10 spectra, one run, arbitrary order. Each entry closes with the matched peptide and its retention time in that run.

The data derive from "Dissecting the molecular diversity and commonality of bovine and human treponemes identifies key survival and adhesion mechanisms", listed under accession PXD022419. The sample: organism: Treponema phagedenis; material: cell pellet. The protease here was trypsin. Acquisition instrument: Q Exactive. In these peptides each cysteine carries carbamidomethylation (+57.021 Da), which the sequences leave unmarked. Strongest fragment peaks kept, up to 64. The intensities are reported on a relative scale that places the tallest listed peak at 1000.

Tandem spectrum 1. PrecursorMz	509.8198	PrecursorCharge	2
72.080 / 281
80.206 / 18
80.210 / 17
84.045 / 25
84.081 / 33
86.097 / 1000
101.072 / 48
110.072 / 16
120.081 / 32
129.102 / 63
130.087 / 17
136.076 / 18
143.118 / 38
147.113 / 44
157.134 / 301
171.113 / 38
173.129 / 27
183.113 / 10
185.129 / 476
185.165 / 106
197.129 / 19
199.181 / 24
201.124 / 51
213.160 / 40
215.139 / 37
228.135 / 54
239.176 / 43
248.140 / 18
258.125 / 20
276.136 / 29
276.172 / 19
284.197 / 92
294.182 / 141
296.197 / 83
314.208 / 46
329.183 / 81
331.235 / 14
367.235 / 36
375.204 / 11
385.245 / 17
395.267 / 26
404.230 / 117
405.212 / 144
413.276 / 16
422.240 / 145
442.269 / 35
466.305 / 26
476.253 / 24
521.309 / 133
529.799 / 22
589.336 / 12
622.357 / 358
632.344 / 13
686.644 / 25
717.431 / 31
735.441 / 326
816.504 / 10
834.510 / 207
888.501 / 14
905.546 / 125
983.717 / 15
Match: IAVLTVQFK (prob. 0.99)
Fragment assignments:
147.113 → y1
294.182 → y2
422.240 → y3
521.309 → y4
622.357 → y5
735.441 → y6
834.510 → y7
905.546 → y8
185.129 → b2
284.197 → b3
129.102 → y1-H2O
130.087 → y1-NH3
276.172 → y2-H2O
404.230 → y3-H2O
405.212 → y3-NH3
717.431 → y6-H2O
816.504 → y7-H2O
157.134 → a2
143.118 → int(AV-CO)
171.113 → int(AV)
173.129 → int(TV-CO)
183.113 → int(TV-H2O)
185.165 → int(VL-CO)
197.129 → int(LT-H2O)
201.124 → int(TV)
213.160 → int(VL)
215.139 → int(LT)
228.135 → int(VQ)
248.140 → int(QF-CO)
276.136 → int(QF)
296.197 → int(VLT-H2O)
314.208 → int(VLT)
329.183 → int(TVQ)
375.204 → int(VQF)
385.245 → int(AVLT)
413.276 → int(VLTV)
442.269 → int(LTVQ)
476.253 → int(TVQF)
72.080 → immonium V
84.045 → immonium Q-NH3
84.081 → immonium K-NH3
86.097 → immonium L/I
101.072 → immonium Q
120.081 → immonium F
Elution time: 53.7 minutes

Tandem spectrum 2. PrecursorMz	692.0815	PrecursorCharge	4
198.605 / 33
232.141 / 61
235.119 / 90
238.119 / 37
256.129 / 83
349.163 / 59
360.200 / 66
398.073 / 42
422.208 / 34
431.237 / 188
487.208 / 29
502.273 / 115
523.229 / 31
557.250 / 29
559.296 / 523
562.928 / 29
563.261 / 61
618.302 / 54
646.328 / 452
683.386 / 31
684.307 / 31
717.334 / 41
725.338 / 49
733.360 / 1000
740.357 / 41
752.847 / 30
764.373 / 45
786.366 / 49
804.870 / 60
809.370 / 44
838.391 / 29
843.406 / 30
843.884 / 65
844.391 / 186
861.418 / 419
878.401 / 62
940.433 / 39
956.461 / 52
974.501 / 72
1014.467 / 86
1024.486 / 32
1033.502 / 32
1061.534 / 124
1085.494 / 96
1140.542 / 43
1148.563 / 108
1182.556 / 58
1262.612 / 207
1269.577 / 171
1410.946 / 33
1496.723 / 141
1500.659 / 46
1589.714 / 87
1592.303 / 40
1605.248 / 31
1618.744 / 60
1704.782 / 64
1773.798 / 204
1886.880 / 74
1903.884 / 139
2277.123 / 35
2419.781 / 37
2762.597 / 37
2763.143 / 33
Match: SPAGFSHQQTVEPHNSSIQSSGAAQGR (prob. 0.99)
Fragment assignments:
232.141 → y2
360.200 → y3
431.237 → y4
502.273 → y5
559.296 → y6
646.328 → y7
733.360 → y8
861.418 → y9
974.501 → y10
1061.534 → y11
1148.563 → y12
1262.612 → y13
1496.723 → y15
740.357 → y21+++
256.129 → b3
684.307 → b7
940.433 → b9
1140.542 → b11
1269.577 → b12
809.370 → b15++
1704.782 → b16
843.406 → y9-H2O
844.391 → y9-NH3
422.208 → y9-H2O++
804.870 → y16-NH3++
238.119 → b3-H2O
843.884 → b16-H2O++
1773.798 → b17-H2O
1886.880 → b18-H2O
235.119 → int(PH)
349.163 → int(PHN)
523.229 → int(PHNSS)
Elution time: 26.9 minutes

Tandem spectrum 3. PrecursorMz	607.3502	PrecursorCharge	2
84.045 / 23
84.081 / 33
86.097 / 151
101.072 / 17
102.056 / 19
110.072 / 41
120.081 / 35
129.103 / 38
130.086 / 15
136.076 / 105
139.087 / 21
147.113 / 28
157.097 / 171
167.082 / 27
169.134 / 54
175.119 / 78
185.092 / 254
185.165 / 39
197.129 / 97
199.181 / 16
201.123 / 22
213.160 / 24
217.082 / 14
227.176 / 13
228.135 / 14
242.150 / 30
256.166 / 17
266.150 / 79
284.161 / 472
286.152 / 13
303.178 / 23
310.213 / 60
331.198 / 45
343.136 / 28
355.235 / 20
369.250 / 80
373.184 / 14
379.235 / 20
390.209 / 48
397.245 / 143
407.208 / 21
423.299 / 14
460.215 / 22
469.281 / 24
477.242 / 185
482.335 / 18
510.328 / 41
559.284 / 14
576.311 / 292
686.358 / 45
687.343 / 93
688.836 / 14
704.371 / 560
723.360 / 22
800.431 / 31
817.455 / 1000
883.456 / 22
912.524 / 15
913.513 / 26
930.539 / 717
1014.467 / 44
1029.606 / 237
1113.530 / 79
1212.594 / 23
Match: SPVILQVSSGAR (prob. 0.99)
Fragment assignments:
175.119 → y1
303.178 → y3
390.209 → y4
477.242 → y5
576.311 → y6
704.371 → y7
817.455 → y8
930.539 → y9
1029.606 → y10
185.092 → b2
284.161 → b3
397.245 → b4
510.328 → b5
286.152 → y3-NH3
373.184 → y4-NH3
460.215 → y5-NH3
559.284 → y6-NH3
686.358 → y7-H2O
687.343 → y7-NH3
800.431 → y8-NH3
912.524 → y9-H2O
913.513 → y9-NH3
167.082 → b2-H2O
266.150 → b3-H2O
379.235 → b4-H2O
157.097 → a2
256.166 → a3
369.250 → a4
482.335 → a5
169.134 → int(PV-CO)
185.165 → int(VI-CO)
197.129 → int(PV)
199.181 → int(IL-CO)
213.160 → int(VI)
227.176 → int(IL)
228.135 → int(QV)
242.150 → int(LQ)
310.213 → int(PVI)
355.235 → int(ILQ)
423.299 → int(PVIL)
84.045 → immonium Q-NH3
86.097 → immonium L/I
101.072 → immonium Q
Elution time: 41.5 minutes

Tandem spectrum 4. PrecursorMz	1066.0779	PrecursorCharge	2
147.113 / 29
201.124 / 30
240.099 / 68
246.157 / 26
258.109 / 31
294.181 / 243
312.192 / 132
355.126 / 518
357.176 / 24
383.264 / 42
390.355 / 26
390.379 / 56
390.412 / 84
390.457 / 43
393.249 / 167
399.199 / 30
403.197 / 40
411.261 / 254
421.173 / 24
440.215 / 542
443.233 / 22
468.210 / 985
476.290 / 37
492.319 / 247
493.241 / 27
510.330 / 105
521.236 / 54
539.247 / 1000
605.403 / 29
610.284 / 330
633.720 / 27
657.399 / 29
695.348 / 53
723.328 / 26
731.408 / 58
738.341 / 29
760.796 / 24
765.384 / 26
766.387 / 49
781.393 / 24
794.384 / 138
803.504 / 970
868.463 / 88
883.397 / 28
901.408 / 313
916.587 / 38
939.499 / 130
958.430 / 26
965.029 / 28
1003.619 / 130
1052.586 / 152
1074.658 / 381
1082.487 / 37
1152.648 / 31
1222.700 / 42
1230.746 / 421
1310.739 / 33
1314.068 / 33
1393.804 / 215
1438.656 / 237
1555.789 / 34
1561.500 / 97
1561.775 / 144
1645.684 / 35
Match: [Gln->pyro-Glu]-QQDLAAQYGVASIPTIVVFK (prob. 0.99)
Fragment assignments:
147.113 → y1
294.181 → y2
393.249 → y3
492.319 → y4
605.403 → y5
803.504 → y7
916.587 → y8
1003.619 → y9
1074.658 → y10
1230.746 → y12
1393.804 → y13
240.099 → b2
355.126 → b3
468.210 → b4
539.247 → b5
610.284 → b6
738.341 → b7
901.408 → b8
958.430 → b9
521.236 → b5-H2O
883.397 → b8-H2O
440.215 → a4
201.124 → int(SI)
312.192 → int(IPT)
357.176 → int(QDL)
411.261 → int(PTIV)
510.330 → int(PTIVV)
657.399 → int(PTIVVF)
Elution time: 84.8 minutes

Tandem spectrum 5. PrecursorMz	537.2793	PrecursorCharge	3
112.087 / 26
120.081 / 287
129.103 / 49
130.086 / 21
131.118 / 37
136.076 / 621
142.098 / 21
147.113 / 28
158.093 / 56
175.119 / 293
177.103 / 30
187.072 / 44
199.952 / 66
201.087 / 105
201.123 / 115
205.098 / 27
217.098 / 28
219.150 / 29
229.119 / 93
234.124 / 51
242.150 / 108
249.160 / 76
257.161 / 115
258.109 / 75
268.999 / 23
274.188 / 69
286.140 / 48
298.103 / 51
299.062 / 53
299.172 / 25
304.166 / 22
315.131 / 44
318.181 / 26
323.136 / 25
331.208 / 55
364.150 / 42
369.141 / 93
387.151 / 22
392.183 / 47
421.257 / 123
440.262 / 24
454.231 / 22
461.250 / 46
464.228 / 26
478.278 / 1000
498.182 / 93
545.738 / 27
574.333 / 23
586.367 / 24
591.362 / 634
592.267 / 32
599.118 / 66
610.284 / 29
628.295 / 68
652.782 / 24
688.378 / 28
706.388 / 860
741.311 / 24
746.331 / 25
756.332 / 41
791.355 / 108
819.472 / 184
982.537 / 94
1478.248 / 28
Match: LQGEAEYLDLGFVR (prob. 0.99)
Fragment assignments:
175.119 → y1
274.188 → y2
421.257 → y3
478.278 → y4
591.362 → y5
706.388 → y6
819.472 → y7
982.537 → y8
242.150 → b2
299.172 → b3
628.295 → b6
791.355 → b7
158.093 → y1-NH3
257.161 → y2-NH3
461.250 → y4-NH3
574.333 → y5-NH3
688.378 → y6-H2O
610.284 → b6-H2O
177.103 → int(GF-CO)
187.072 → int(GE)
201.087 → int(EA)
201.123 → int(LD-CO)
205.098 → int(GF)
229.119 → int(LD)
258.109 → int(GEA)
286.140 → int(DLG)
304.166 → int(GFV)
315.131 → int(QGE)
318.181 → int(LGF)
364.150 → int(AEY)
387.151 → int(GEAE)
392.183 → int(YLD)
112.087 → immonium R-NH3
120.081 → immonium F
136.076 → immonium Y
Elution time: 64.6 minutes

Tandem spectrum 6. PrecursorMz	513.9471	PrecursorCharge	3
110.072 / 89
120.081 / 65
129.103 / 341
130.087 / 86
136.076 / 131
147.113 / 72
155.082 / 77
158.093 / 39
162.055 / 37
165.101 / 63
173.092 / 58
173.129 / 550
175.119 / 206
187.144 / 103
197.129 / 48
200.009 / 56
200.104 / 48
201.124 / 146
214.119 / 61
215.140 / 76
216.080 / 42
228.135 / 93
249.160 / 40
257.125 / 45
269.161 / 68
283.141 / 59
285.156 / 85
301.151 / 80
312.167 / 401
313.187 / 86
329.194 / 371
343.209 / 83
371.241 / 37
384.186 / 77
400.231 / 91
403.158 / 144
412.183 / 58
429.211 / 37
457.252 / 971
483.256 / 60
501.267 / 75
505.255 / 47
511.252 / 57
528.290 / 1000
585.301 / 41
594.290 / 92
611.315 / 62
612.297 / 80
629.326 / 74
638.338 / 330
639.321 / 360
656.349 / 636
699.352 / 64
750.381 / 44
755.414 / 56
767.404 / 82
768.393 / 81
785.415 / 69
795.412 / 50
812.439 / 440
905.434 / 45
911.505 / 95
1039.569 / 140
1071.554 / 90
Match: TVSNVGAVGVQAGAPGR (prob. 0.99)
Fragment assignments:
175.119 → y1
329.194 → y3
165.101 → y3++
400.231 → y4
457.252 → y5
528.290 → y6
656.349 → y7
755.414 → y8
812.439 → y9
911.505 → y10
1039.569 → y12
201.124 → b2
501.267 → b5
629.326 → b7
785.415 → b9
158.093 → y1-NH3
312.167 → y3-NH3
639.321 → y7-NH3
795.412 → y9-NH3
384.186 → b4-H2O
483.256 → b5-H2O
611.315 → b7-H2O
612.297 → b7-NH3
767.404 → b9-H2O
768.393 → b9-NH3
173.129 → a2
155.082 → int(PG)
200.104 → int(QA)
214.119 → int(NV)
228.135 → int(VQ)
257.125 → int(QAG)
283.141 → int(GAPG)
285.156 → int(GVQ)
301.151 → int(VSN)
Elution time: 34.4 minutes

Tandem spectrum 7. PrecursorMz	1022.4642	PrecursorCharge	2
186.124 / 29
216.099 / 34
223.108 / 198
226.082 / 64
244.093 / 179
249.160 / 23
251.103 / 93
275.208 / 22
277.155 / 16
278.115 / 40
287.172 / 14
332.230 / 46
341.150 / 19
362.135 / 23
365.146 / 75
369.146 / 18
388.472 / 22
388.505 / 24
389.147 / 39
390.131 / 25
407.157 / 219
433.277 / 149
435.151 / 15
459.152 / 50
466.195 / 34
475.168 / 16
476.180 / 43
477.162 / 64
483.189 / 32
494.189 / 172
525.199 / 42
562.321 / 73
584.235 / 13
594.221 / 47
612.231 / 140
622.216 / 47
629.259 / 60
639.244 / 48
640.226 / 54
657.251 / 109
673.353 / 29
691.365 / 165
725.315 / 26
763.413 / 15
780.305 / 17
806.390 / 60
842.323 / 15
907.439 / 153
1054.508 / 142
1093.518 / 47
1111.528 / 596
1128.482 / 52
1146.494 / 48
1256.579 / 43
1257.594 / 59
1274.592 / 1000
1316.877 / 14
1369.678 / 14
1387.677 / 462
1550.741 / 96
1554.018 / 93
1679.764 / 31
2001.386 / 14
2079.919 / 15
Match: SYNEYIYGFTDEETGKK (prob. 0.99)
Fragment assignments:
275.208 → y2
332.230 → y3
433.277 → y4
562.321 → y5
691.365 → y6
806.390 → y7
907.439 → y8
1054.508 → y9
1111.528 → y10
1274.592 → y11
1387.677 → y12
1550.741 → y13
251.103 → b2
365.146 → b3
494.189 → b4
657.251 → b5
673.353 → y6-H2O
1093.518 → y10-H2O
1256.579 → y11-H2O
476.180 → b4-H2O
477.162 → b4-NH3
639.244 → b5-H2O
640.226 → b5-NH3
223.108 → a2
466.195 → a4
629.259 → a5
186.124 → int(GK)
216.099 → int(NE-CO)
226.082 → int(NE-H2O)
244.093 → int(NE)
249.160 → int(YI-CO)
277.155 → int(YI)
278.115 → int(YN)
287.172 → int(TGK)
389.147 → int(YNE-H2O)
407.157 → int(YNE)
475.168 → int(TDEE)
1257.594 → y11-H2O isotope
Elution time: 50.1 minutes

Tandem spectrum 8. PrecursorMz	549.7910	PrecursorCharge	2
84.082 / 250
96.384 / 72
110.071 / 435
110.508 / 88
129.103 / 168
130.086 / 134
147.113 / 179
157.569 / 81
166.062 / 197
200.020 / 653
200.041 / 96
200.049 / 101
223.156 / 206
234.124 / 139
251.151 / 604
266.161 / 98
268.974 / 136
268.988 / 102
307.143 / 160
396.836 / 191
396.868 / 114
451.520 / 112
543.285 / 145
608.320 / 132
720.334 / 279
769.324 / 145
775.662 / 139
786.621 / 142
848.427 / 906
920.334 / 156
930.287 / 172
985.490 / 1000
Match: LHKNDLACK (prob. 0.99)
Fragment assignments:
147.113 → y1
307.143 → y2
720.334 → y6
848.427 → y7
985.490 → y8
251.151 → b2
608.320 → b5
129.103 → y1-H2O
130.086 → y1-NH3
223.156 → a2
266.161 → int(HK)
84.082 → immonium K-NH3
110.071 → immonium H
Elution time: 14.1 minutes

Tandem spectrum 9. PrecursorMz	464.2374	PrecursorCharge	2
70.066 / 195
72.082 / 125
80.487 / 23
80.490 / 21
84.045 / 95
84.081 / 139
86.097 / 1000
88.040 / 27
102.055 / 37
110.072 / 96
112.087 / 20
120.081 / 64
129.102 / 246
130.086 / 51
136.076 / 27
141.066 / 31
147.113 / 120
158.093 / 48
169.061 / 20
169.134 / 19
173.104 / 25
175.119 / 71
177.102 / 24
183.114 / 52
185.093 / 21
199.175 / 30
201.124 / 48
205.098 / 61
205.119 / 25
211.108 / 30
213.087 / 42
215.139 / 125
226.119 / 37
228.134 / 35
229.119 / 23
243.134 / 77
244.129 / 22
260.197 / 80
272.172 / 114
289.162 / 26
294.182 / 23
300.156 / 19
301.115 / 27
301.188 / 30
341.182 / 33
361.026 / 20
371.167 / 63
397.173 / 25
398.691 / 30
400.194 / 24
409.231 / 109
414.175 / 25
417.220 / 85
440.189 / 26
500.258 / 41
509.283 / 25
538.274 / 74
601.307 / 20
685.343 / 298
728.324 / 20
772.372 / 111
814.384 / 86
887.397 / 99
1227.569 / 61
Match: LEFEHPR (prob. 0.99)
Fragment assignments:
175.119 → y1
272.172 → y2
409.231 → y3
538.274 → y4
685.343 → y5
814.384 → y6
243.134 → b2
158.093 → y1-NH3
398.691 → y6-H2O++
215.139 → a2
414.175 → int(FEH)
70.066 → immonium P
84.045 → immonium E-H2O
86.097 → immonium L/I
102.055 → immonium E
110.072 → immonium H
112.087 → immonium R-NH3
120.081 → immonium F
Elution time: 26.6 minutes

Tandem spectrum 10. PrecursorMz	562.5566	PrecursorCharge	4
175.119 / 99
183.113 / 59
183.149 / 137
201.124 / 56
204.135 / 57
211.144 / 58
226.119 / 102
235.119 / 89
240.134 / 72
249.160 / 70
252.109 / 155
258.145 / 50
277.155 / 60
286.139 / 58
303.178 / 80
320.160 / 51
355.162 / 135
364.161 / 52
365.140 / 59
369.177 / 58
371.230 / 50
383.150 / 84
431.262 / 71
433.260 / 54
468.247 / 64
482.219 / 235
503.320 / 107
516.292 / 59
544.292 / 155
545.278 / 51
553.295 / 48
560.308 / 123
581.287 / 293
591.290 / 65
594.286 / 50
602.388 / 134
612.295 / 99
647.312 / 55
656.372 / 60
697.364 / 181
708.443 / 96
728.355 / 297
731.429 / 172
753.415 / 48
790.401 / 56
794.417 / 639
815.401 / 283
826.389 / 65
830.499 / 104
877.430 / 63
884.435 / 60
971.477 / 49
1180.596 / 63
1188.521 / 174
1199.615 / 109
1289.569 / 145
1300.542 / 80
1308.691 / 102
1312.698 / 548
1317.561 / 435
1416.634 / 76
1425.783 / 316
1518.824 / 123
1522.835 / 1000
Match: EKPQEIPILIRDPASQEQR (prob. 0.95)
Fragment assignments:
175.119 → y1
303.178 → y2
647.312 → y5
815.401 → y7
1199.615 → y10
1312.698 → y11
1425.783 → y12
1522.835 → y13
258.145 → b2
612.295 → b5
753.415 → y13-NH3++
240.134 → b2-H2O
594.286 → b5-H2O
516.292 → b9-NH3++
355.162 → int(PQE)
468.247 → int(PQEI)
708.443 → int(PILIRD)
Likely co-fragmented peptide: HNMVVFPLKDGTIPHEVQGK, 4+, precursor 562.30. Ions: y2 204.135, b2 252.109, b3 383.150, y4 431.262, b4 482.219, y5 560.308, b5 581.287, y6 697.364, b6 728.355, y7 794.417, y11 1180.596, y12 1308.691, y14 1518.824
Elution time: 43.9 minutes